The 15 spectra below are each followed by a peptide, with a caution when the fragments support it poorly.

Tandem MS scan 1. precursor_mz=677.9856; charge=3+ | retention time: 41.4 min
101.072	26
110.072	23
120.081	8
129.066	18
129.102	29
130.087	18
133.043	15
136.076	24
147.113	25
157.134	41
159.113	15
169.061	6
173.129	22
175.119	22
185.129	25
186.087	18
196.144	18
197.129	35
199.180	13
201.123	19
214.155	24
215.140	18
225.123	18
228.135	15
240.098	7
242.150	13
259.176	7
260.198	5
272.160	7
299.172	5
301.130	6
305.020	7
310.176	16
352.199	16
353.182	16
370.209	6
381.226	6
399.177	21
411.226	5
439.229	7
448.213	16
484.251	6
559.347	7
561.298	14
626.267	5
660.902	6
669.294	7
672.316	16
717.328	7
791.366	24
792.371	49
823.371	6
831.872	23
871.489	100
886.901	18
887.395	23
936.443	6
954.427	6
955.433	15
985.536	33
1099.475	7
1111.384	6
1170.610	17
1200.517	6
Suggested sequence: QIQPDLHTNDEC(+57.02)VATYK
Assignment confidence: very strong, 99%
Alternative assignments: nothing close
Explained peaks:
101.072 → a1
110.072 → immonium H
129.102 → y1-H2O
130.087 → y1-NH3
133.043 → immonium C(cam)
136.076 → immonium Y
147.113 → y1
214.155 → a2
225.123 → b2-NH3
242.150 → b2
272.160 → internal-VAT
310.176 → y2
352.199 → b3-H2O
353.182 → b3-NH3
370.209 → b3
411.226 → y3
669.294 → y11++
672.316 → precursor-NH3+++
717.328 → y12-NH3++
823.371 → y14-NH3++
831.872 → y14++
886.901 → y15-H2O++
887.395 → y15-NH3++
1099.475 → y9
1200.517 → y10

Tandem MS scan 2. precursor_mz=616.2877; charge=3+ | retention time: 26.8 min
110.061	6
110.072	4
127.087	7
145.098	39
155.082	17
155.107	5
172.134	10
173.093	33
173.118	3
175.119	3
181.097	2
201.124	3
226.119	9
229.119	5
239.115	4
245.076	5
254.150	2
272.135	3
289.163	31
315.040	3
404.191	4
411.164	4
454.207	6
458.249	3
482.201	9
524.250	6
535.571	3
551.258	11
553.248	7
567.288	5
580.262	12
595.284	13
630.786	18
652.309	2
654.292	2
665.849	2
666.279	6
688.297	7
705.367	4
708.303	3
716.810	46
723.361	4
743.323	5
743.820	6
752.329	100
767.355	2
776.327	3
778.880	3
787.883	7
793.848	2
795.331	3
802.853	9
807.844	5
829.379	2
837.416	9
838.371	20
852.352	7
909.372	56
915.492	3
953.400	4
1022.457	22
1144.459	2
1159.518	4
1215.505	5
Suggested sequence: (+43.01)-KATAGDTHLGGEDFDNR
Assignment confidence: strong, 90%
Alternative assignments: nothing close
Explained peaks:
110.072 → immonium H
145.098 → internal-AT-CO
155.082 → internal-AT-H2O
173.093 → internal-AT
175.119 → y1
226.119 → b2-NH3
239.115 → internal-TH
245.076 → internal-ED
272.135 → y2-NH3
289.163 → y2
404.191 → y3
411.164 → internal-GDTH
535.571 → y15+++
551.258 → y4
580.262 → y10++
630.786 → y11++
688.297 → y12++
708.303 → y13-NH3++
716.810 → y13++
743.323 → y14-H2O++
743.820 → y14-NH3++
752.329 → y14++
793.848 → y15-H2O++
795.331 → y6
802.853 → y15++
838.371 → y16++
852.352 → y7
909.372 → y8
1022.457 → y9
1159.518 → y10

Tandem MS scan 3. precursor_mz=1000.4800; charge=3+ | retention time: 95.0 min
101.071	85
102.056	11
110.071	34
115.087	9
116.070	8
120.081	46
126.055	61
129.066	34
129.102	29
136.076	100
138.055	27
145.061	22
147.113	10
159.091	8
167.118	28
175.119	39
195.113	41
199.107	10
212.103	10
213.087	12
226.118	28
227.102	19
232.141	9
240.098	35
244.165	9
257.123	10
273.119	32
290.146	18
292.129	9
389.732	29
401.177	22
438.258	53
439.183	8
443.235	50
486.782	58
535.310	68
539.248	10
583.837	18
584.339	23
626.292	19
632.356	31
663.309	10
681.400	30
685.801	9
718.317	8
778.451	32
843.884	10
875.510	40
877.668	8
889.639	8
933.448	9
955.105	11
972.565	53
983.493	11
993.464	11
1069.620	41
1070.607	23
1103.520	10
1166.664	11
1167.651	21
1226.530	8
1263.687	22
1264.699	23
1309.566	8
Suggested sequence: (+43.01)-ATNMIGYMGQTAYQYPPPPPPPPPSRK
Assignment confidence: strong, 90%
Alternative assignments: nothing close
Explained peaks:
101.071 → immonium Q
129.102 → y1-H2O
136.076 → immonium Y
147.113 → y1
389.732 → y7++
438.258 → y8++
486.782 → y9++
535.310 → y10++
583.837 → y11++
584.339 → y11++ M+1
632.356 → y12++
681.400 → y6
778.451 → y7
875.510 → y8
972.565 → y9
1069.620 → y10
1166.664 → y11

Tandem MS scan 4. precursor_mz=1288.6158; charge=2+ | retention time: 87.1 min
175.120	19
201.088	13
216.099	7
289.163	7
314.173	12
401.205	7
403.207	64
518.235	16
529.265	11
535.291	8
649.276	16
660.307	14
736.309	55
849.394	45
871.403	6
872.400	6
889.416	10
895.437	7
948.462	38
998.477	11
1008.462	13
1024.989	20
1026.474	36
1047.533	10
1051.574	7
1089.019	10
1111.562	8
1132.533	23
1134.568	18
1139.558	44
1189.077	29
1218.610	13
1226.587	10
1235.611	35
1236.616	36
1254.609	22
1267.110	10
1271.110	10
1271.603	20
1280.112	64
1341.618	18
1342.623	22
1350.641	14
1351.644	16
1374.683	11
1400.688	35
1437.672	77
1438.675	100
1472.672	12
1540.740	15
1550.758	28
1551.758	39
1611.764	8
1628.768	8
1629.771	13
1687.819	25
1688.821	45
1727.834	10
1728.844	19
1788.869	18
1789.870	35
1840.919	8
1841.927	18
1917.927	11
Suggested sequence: AELSQMQTHISDTSVVLSMDNNR
Assignment confidence: very strong, 99%
Alternative assignments: nothing close
Explained peaks:
175.120 → y1
201.088 → b2
216.099 → internal-SQ
289.163 → y2
314.173 → b3
401.205 → b4
403.207 → y3
518.235 → y4
529.265 → b5
649.276 → y5
660.307 → b6
736.309 → y6
849.394 → y7
871.403 → b8-H2O
872.400 → b8-H2O M+1
889.416 → b8
948.462 → y8
998.477 → a9
1008.462 → b9-H2O
1026.474 → b9
1047.533 → y9
1111.562 → a10
1134.568 → y10
1139.558 → b10
1226.587 → b11
1235.611 → y11
1236.616 → y11 M+1
1280.112 → precursor-NH3++
1341.618 → b12
1342.623 → b12 M+1
1350.641 → y12
1351.644 → y12 M+1
1437.672 → y13
1438.675 → y13 M+1
1550.758 → y14
1551.758 → y14 M+1
1628.768 → b15
1629.771 → b15 M+1
1687.819 → y15
1688.821 → y15 M+1
1727.834 → b16
1728.844 → b16 M+1
1788.869 → y16
1789.870 → y16 M+1
1840.919 → b17
1841.927 → b17 M+1

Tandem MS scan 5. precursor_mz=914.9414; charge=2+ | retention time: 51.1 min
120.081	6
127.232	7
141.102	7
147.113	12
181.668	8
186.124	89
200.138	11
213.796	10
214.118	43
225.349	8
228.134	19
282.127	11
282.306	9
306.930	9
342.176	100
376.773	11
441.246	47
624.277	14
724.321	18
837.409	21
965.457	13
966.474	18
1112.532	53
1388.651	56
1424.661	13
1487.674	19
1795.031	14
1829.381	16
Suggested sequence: NVQVFEFQLTSEEMK
Assignment confidence: very strong, 99%
Alternative assignments: nothing close
Explained peaks:
120.081 → immonium F
147.113 → y1
186.124 → a2
200.138 → internal-VQ-CO
214.118 → b2
228.134 → internal-VQ
342.176 → b3
441.246 → b4
724.321 → y6
837.409 → y7
965.457 → y8
1112.532 → y9
1388.651 → y11

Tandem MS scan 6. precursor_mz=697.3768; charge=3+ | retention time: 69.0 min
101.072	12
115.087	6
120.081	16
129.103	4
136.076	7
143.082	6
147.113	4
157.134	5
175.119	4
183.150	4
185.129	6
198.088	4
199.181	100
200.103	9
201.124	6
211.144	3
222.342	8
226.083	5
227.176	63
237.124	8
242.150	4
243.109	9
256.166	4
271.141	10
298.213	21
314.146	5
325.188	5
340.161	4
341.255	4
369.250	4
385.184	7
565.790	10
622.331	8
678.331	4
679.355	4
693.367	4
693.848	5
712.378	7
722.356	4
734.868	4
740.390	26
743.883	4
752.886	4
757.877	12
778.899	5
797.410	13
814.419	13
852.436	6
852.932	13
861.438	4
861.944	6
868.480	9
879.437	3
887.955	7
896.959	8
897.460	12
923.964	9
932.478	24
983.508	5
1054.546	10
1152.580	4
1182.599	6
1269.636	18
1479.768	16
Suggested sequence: LLAAQNPLSQADRPHQLFA
Assignment confidence: very strong, 99%
Alternative assignments: nothing close
Explained peaks:
101.072 → immonium Q
115.087 → internal-AA-CO
120.081 → immonium F
143.082 → internal-AA
157.134 → internal-LA-CO
183.150 → internal-PL-CO
185.129 → internal-LA
199.181 → a2
200.103 → internal-AQ
201.124 → internal-LS
211.144 → internal-PL
227.176 → b2
237.124 → y2
242.150 → internal-QL
243.109 → internal-QN
256.166 → internal-LAA
271.141 → internal-AAQ
298.213 → b3
314.146 → internal-AQN
325.188 → internal-NPL
340.161 → internal-QNP
341.255 → a4
369.250 → b4
385.184 → internal-AAQN
712.378 → y6
740.390 → y13++
797.410 → y14++
852.436 → y15-H2O++
852.932 → y15-NH3++
861.438 → y15++
861.944 → y15++ M+1
868.480 → y7
887.955 → y16-H2O++
896.959 → y16++
897.460 → y16++ M+1
923.964 → y17-NH3++
932.478 → y17++
983.508 → y8
1054.546 → y9
1182.599 → y10
1269.636 → y11
1479.768 → y13

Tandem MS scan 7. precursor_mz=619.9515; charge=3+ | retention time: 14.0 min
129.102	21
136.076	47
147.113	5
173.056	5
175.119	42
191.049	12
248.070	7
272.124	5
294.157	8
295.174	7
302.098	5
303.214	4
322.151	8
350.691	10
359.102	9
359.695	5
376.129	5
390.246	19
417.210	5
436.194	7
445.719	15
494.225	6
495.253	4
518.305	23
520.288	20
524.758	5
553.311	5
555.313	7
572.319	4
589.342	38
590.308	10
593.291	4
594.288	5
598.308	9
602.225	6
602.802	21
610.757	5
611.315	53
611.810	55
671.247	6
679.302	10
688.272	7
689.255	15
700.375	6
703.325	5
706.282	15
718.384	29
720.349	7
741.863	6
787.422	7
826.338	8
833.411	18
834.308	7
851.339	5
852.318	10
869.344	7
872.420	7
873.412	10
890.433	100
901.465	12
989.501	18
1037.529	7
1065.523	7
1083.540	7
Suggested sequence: (+43.01)-M(+15.99)GQKDSYVGDEAQSKR
Assignment confidence: very strong, 99%
Alternative assignments: nothing close
Explained peaks:
136.076 → immonium Y
173.056 → internal-GD
175.119 → y1
191.049 → b1
248.070 → b2
272.124 → internal-VGD
295.174 → y5++
302.098 → internal-GDE
303.214 → y2
350.691 → y6-H2O++
359.102 → b3-NH3
359.695 → y6++
376.129 → b3
390.246 → y3
417.210 → y7++
445.719 → y8++
494.225 → internal-KDSY
495.253 → y9++
518.305 → y4
572.319 → y5-NH3
589.342 → y5
602.225 → b5-NH3
688.272 → b6-H2O
689.255 → b6-NH3
700.375 → y6-H2O
706.282 → b6
718.384 → y6
741.863 → y13++
833.411 → y7
851.339 → b7-H2O
852.318 → b7-NH3
869.344 → b7
872.420 → y8-H2O
873.412 → y8-NH3
890.433 → y8
989.501 → y9

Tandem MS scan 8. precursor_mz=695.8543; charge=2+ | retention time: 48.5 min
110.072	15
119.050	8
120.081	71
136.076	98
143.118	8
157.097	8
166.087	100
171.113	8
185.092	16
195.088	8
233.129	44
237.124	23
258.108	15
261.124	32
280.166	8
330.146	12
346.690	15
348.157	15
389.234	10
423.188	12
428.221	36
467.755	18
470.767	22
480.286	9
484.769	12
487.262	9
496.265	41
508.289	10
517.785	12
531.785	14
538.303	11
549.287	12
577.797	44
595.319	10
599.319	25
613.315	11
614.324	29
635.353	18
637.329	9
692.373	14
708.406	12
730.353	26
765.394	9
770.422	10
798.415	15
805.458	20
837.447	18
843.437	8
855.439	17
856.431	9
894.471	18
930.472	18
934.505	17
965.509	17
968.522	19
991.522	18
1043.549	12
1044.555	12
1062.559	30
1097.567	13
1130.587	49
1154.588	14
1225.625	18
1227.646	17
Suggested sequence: YPSLSLHGIEGAF
Assignment confidence: moderate, 80%
Alternative assignments: YPSLSIHGIEGAF, very weak, 15%
These differ only by I and L, which have the same mass.
Explained peaks (first sequence):
110.072 → immonium H
120.081 → immonium F
136.076 → immonium Y
143.118 → internal-GI-CO
157.097 → internal-PS-CO
166.087 → y1
171.113 → internal-GI
185.092 → internal-PS
195.088 → internal-HG
233.129 → a2
237.124 → y2
258.108 → internal-EGA
261.124 → b2
330.146 → b3-H2O
348.157 → b3
423.188 → y4
428.221 → b8++
484.769 → b9++
549.287 → b10++
577.797 → b11++
613.315 → b12++
614.324 → y12++
635.353 → internal-PSLSLH
730.353 → y7
770.422 → a7
798.415 → b7
843.437 → y8
855.439 → b8
930.472 → y9
968.522 → b9
1043.549 → y10
1044.555 → y10 M+1
1097.567 → b10
1130.587 → y11
1154.588 → b11
1225.625 → b12
1227.646 → y12

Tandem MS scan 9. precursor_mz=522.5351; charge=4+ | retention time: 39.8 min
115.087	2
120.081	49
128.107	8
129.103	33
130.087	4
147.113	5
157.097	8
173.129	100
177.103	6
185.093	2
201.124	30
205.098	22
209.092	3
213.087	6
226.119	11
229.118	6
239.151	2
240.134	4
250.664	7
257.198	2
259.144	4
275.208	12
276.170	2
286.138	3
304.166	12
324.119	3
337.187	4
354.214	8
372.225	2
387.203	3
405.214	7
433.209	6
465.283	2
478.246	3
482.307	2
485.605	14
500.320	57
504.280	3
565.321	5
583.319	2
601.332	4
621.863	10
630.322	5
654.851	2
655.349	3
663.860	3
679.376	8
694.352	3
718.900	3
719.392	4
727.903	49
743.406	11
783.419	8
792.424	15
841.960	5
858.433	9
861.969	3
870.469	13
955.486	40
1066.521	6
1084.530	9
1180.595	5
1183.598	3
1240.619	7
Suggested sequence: TVFGVEPDLTREGGSIPVTL
Assignment confidence: strong, 90%
Alternative assignments: nothing close
Explained peaks:
120.081 → immonium F
129.103 → internal-GV-CO
157.097 → internal-GV
173.129 → a2
177.103 → internal-FG-CO
185.093 → internal-PD-CO
201.124 → b2
205.098 → internal-FG
213.087 → internal-PD
229.118 → internal-VE
304.166 → internal-VFG
387.203 → b4-H2O
405.214 → b4
433.209 → internal-FGVE
504.280 → b5
565.321 → y11++
621.863 → y12++
679.376 → y13++
718.900 → y14-H2O++
719.392 → y14-NH3++
727.903 → y14++
783.419 → y15-H2O++
792.424 → y15++
841.960 → y16++
870.469 → y17++

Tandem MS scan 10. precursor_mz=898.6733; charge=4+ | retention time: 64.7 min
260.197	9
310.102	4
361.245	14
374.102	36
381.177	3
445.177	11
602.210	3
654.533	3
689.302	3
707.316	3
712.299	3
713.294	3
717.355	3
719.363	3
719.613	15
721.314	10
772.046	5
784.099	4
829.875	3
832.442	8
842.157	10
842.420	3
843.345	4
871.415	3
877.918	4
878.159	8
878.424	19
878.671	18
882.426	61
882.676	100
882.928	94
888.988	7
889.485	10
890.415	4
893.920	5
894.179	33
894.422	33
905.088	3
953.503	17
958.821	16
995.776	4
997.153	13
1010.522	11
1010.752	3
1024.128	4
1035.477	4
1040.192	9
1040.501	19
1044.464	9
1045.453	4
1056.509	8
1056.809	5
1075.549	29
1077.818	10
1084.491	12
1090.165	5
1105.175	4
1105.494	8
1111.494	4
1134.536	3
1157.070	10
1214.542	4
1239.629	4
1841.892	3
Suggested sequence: QDMVEDYRNKYEDEINKRTNAENEFVTIK
Assignment confidence: strong, 90%
Alternative assignments: nothing close
Explained peaks:
260.197 → y2
361.245 → y3
717.355 → y18+++
832.442 → y14++
888.988 → y15++
889.485 → y15++ M+1
894.179 → precursor-H2O++++
894.422 → precursor-NH3++++
953.503 → y16++
958.821 → y23+++
995.776 → b24+++
997.153 → y24+++
1040.192 → y25+++
1075.549 → y18++
1077.818 → b26+++
1111.494 → b27+++
1157.070 → y19++
1214.542 → b19++

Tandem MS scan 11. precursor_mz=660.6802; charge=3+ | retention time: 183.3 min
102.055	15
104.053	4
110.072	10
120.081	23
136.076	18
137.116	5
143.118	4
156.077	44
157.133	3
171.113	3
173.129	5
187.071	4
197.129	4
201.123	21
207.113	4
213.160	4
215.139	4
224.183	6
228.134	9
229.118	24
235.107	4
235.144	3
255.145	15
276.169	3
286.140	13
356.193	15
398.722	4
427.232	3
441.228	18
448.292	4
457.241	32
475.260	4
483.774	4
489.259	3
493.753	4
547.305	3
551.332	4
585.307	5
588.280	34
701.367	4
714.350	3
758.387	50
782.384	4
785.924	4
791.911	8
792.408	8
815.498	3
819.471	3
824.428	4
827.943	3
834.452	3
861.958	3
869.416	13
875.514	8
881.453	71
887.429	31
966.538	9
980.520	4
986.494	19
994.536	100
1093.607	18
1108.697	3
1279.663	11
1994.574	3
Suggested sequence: (+42.01)-VIHERFGIVEGLMTTVH
Assignment confidence: strong, 90%
Alternative assignments: nothing close
Explained peaks:
102.055 → immonium E
104.053 → immonium M
110.072 → immonium H
120.081 → immonium F
143.118 → internal-GI-CO
156.077 → y1
171.113 → internal-GI
173.129 → internal-TV-CO
187.071 → internal-EG
201.123 → internal-TV
213.160 → internal-IV
229.118 → internal-VE
255.145 → y2
286.140 → internal-VEG
356.193 → y3
441.228 → b7++
457.241 → y4
489.259 → b8-NH3++
493.753 → y9++
547.305 → b9++
588.280 → y5
701.367 → y6
758.387 → y7
824.428 → b6
869.416 → y8-H2O
881.453 → b7
887.429 → y8
986.494 → y9
994.536 → b8
1093.607 → b9
1279.663 → b11

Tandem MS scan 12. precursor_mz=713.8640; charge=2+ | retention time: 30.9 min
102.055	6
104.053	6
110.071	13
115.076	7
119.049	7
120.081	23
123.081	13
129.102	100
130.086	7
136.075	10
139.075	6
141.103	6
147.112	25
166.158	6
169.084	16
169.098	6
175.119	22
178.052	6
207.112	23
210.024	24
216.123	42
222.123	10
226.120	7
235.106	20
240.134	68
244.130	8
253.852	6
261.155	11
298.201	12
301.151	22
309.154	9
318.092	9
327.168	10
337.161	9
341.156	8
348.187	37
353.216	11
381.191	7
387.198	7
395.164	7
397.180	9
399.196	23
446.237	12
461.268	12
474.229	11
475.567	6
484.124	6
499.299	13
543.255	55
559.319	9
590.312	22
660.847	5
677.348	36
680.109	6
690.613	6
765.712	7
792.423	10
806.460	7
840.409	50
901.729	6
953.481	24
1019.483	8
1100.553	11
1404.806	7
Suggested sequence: (-17.03)-QKSFLYSELSNK
Assignment confidence: very strong, 99%
Alternative assignments: nothing close
Explained peaks:
102.055 → immonium E
120.081 → immonium F
129.102 → y1-H2O
130.086 → y1-NH3
136.075 → immonium Y
147.112 → y1
222.123 → b2-H2O
240.134 → b2
244.130 → y2-NH3
261.155 → y2
309.154 → b3-H2O
327.168 → b3
348.187 → y3
446.237 → a4
461.268 → y4
474.229 → b4
590.312 → y5
677.348 → y6
840.409 → y7
953.481 → y8
1100.553 → y9

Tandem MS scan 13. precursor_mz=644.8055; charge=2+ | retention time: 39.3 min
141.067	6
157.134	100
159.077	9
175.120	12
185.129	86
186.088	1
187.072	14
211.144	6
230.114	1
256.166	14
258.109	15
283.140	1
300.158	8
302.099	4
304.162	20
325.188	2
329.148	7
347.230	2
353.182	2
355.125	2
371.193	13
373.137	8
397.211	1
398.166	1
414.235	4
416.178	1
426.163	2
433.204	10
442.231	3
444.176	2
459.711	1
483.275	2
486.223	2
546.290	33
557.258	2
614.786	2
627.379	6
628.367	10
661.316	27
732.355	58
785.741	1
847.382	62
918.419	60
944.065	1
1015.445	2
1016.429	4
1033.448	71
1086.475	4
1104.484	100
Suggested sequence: ALADADADLEER
Assignment confidence: very strong, 99%
Alternative assignments: nothing close
Explained peaks:
157.134 → a2
159.077 → internal-AD-CO
175.120 → y1
185.129 → b2
187.072 → internal-AD
256.166 → b3
258.109 → internal-ADA
300.158 → internal-LAD
302.099 → internal-DAD
304.162 → y2
353.182 → b4-H2O
371.193 → b4
373.137 → internal-ADAD
414.235 → a5
416.178 → y3-NH3
433.204 → y3
442.231 → b5
459.711 → y8++
546.290 → y4
557.258 → b6
661.316 → y5
732.355 → y6
847.382 → y7
918.419 → y8
1015.445 → y9-H2O
1033.448 → y9
1086.475 → y10-H2O
1104.484 → y10

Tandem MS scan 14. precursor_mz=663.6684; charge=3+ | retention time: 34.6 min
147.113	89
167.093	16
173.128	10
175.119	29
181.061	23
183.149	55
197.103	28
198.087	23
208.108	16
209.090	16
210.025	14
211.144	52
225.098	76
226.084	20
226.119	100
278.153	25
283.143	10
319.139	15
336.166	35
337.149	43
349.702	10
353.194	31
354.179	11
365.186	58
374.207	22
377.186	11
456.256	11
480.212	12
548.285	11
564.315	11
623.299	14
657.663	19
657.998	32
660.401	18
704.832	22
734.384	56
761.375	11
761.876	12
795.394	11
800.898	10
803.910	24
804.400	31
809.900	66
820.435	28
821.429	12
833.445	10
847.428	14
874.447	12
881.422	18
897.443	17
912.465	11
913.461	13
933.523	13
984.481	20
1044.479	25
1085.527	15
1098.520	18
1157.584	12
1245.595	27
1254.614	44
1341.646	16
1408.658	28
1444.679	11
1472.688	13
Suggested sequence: QNKPLYFADRLYDSMK
Assignment confidence: very strong, 99%
Alternative assignments: nothing close
Explained peaks:
147.113 → y1
183.149 → internal-PL-CO
211.144 → internal-PL
225.098 → b2-H2O
226.084 → b2-NH3
226.119 → b4-NH3++
278.153 → y2
353.194 → b3-H2O
354.179 → b3-NH3
365.186 → y3
374.207 → internal-PLY
456.256 → internal-ADRL
480.212 → y4
548.285 → internal-DRLY
564.315 → b5-NH3
623.299 → y10++
657.663 → precursor-H2O+++
657.998 → precursor-NH3+++
704.832 → y11++
761.375 → y12++
761.876 → y12++ M+1
800.898 → y13-H2O++
803.910 → b13-H2O++
804.400 → b13-NH3++
809.900 → y13++
847.428 → b14-H2O++
874.447 → b7-NH3
912.465 → y7
913.461 → y7 M+1
1098.520 → y9
1245.595 → y10
1408.658 → y11

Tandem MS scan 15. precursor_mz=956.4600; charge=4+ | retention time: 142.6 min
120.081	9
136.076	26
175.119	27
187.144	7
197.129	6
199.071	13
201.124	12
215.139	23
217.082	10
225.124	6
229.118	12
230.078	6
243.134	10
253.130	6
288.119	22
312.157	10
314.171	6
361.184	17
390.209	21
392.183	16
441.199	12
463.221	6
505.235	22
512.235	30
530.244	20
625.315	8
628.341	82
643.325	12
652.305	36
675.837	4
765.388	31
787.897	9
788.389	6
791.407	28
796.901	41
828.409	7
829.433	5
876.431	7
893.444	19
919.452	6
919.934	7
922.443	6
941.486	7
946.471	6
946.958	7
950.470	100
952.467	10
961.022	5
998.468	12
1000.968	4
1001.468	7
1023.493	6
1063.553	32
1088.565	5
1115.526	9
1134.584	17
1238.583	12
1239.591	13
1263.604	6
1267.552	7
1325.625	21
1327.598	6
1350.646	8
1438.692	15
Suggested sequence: FN(+0.98)SIMKC(+57.02)DVDIRKDLYANTVLSGGTTMYPGIADR
Assignment confidence: moderate, 75%
Alternative assignments: FNSIMKC(+57.02)DVDIRKDLYAN(+0.98)TVLSGGTTMYPGIADR, very weak, 5%
The site of the modification is ambiguous.
Explained peaks (first sequence):
120.081 → immonium F
136.076 → immonium Y
175.119 → y1
361.184 → y3
392.183 → internal-DLY
463.221 → b4
628.341 → y6
791.407 → y7
922.443 → y8
1023.493 → y9
1238.583 → y12
1239.591 → y12 M+1
1325.625 → y13
1438.692 → y14

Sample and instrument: Sample: Homo sapiens. The data were collected using HCD fragmentation.